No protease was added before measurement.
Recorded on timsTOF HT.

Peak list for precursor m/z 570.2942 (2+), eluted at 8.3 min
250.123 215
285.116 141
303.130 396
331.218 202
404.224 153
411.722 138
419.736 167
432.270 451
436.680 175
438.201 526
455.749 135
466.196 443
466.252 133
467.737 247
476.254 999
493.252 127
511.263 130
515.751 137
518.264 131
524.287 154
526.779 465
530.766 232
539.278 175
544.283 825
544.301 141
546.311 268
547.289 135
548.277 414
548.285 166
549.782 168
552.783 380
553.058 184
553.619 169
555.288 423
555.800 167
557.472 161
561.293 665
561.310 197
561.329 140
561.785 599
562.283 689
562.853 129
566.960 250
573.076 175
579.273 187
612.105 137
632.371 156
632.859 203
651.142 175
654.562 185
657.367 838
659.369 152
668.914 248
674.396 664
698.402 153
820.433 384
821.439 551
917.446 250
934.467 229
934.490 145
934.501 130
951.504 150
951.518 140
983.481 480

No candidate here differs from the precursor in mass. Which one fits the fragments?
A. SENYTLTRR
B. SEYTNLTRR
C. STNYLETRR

C fits best.

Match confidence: 0.99
Ions assigned: y2 at 331.218 | y3 at 432.270 | y4 at 561.310 | y5 at 674.396 | y7 at 951.504 | y7^2+ at 476.254 | y8^2+ at 526.779 | b3 at 303.130 | b4 at 466.196 | b5 at 579.273 | y4-17 at 544.283 | y5-17 at 657.367 | y6-17 at 820.433 | y7-17 at 934.467 | y7-17^2+ at 467.737 | y8-17^2+ at 518.264 | b3-18 at 285.116 | a4 at 438.201 | precursor-18^2+ at 561.293 | precursor-17^2+ at 561.785 | precursor-17^2+ isotope at 562.283